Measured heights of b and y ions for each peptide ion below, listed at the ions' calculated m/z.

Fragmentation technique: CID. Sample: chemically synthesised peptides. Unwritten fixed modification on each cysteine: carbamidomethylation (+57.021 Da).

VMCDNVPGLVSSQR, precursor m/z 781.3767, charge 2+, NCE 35
-----
843.468[1000] [y(8)]
719.285[365] [b(6)]
477.242[151] [y(4)]
1085.512[127] [b(10)]
576.310[82] [y(5)]
666.322[79] [y(12)++]
986.443[52] [b(9)]
942.537[37] [y(9)]
620.217[36] [b(5)]
1172.544[29] [b(11)]
1056.580[27] [y(10)]
390.210[27] [y(3)]
1171.607[23] [y(11)]
746.416[19] [y(7)]
506.174[15] [b(4)]
1331.637[12] [y(12)]
391.147[11] [b(3)]
731.842[11] [y(13)++]
689.394[9] [y(6)]
1387.634[9] [b(13)]
816.338[8] [b(7)]
873.359[6] [b(8)]
303.178[5] [y(2)]
586.307[2] [y(11)++]
1259.576[2] [b(12)]
231.116[1] [b(2)]
422.238[1] [y(8)++]
-----

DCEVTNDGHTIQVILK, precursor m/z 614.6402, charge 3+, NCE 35
-----
783.928[1000] [y(14)++]
669.872[622] [y(12)++]
719.266[199] [b(6)]
719.407[199] [y(13)++]
276.065[159] [b(2)]
814.540[158] [y(7)]
600.408[116] [y(5)]
504.176[107] [b(4)]
260.197[94] [y(2)]
405.107[91] [b(3)]
373.281[91] [y(3)]
504.814[88] [y(9)++]
562.327[57] [y(10)++]
565.214[57] [b(10)++]
476.303[50] [y(8)++]
514.691[48] [b(9)++]
791.862[36] [b(14)++]
472.349[30] [y(4)]
713.492[28] [y(6)]
735.320[21] [b(13)++]
187.144[21] [y(3)++]
1028.374[18] [b(9)]
848.404[16] [b(15)++]
951.599[14] [y(8)]
619.349[13] [y(11)++]
357.250[12] [y(6)++]
407.773[7] [y(7)++]
1129.422[5] [b(10)]
1008.620[1] [y(9)]
-----

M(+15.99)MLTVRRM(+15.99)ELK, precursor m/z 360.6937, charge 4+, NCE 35
-----
387.897[1000] [y(9)+++]
524.800[160] [y(8)++]
394.193[159] [b(9)+++]
260.197[125] [y(2)]
526.264[91] [b(8)++]
431.887[83] [b(10)+++]
493.215[81] [b(4)]
350.203[80] [y(8)+++]
474.276[70] [y(7)++]
279.083[64] [b(2)]
590.785[44] [b(9)++]
147.113[32] [y(1)]
536.275[18] [y(4)]
302.167[13] [b(7)+++]
452.746[12] [b(7)++]
392.167[9] [b(3)]
283.497[9] [y(6)+++]
231.464[7] [y(5)+++]
592.283[6] [b(5)]
647.327[6] [b(10)++]
195.123[3] [y(3)++]
904.486[1] [b(7)]
748.384[1] [b(6)]
-----

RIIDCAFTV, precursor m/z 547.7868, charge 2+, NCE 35
-----
489.247[1000] [b(8)++]
876.440[451] [b(7)]
219.134[183] [y(2)]
729.371[100] [b(6)]
977.487[81] [b(8)]
438.723[68] [b(7)++]
498.303[58] [b(4)]
366.202[41] [y(3)]
383.277[40] [b(3)]
712.297[22] [y(6)]
658.334[21] [b(5)]
597.270[14] [y(5)]
437.239[10] [y(4)]
365.189[9] [b(6)++]
825.381[5] [y(7)]
270.192[4] [b(2)]
938.465[1] [y(8)]
-----

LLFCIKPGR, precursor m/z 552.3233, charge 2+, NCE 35
-----
439.239[1000] [y(7)++]
329.193[359] [y(3)]
457.288[280] [y(4)]
877.471[263] [y(7)]
495.781[243] [y(8)++]
730.403[231] [y(6)]
570.372[223] [y(5)]
534.274[156] [b(4)]
365.705[143] [y(6)++]
647.359[89] [b(5)]
227.175[81] [b(2)]
374.244[39] [b(3)]
175.119[26] [y(1)]
775.453[25] [b(6)]
929.528[14] [b(8)]
465.267[11] [b(8)++]
872.506[10] [b(7)]
232.140[9] [y(2)]
990.555[8] [y(8)]
388.230[6] [b(6)++]
436.757[5] [b(7)++]
229.148[4] [y(4)++]
-----

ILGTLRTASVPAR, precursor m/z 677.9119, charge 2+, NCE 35
-----
1012.615[1000] [b(10)]
701.394[609] [y(7)]
1180.705[538] [b(12)]
343.209[391] [y(3)]
600.346[311] [y(6)]
654.430[266] [b(6)]
529.309[216] [y(5)]
442.277[141] [y(4)]
621.370[141] [y(12)++]
913.547[136] [b(9)]
564.828[108] [y(11)++]
826.515[80] [b(8)]
485.793[79] [y(9)++]
227.175[63] [b(2)]
385.245[59] [b(4)]
555.338[50] [b(11)++]
755.477[49] [b(7)]
590.856[42] [b(12)++]
498.329[40] [b(5)]
429.251[39] [y(8)++]
536.317[38] [y(10)++]
857.495[30] [y(8)]
284.197[26] [b(3)]
1109.668[22] [b(11)]
246.156[20] [y(2)]
457.277[18] [b(9)++]
1128.648[17] [y(11)]
970.579[17] [y(9)]
351.201[9] [y(7)++]
1071.627[7] [y(10)]
378.242[6] [b(7)++]
1241.732[1] [y(12)]
-----

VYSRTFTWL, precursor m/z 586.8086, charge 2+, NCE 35
-----
521.261[1000] [b(8)++]
855.436[745] [b(7)]
910.478[557] [y(7)]
754.388[394] [b(6)]
318.181[323] [y(2)]
1041.515[231] [b(8)]
419.229[156] [y(3)]
263.139[135] [b(2)]
506.272[94] [b(4)]
607.320[65] [b(5)]
566.297[44] [y(4)]
537.274[44] [y(8)++]
1073.542[37] [y(8)]
667.345[37] [y(5)]
823.446[36] [y(6)]
350.171[24] [b(3)]
428.222[16] [b(7)++]
377.698[2] [b(6)++]
412.227[2] [y(6)++]
304.164[1] [b(5)++]
-----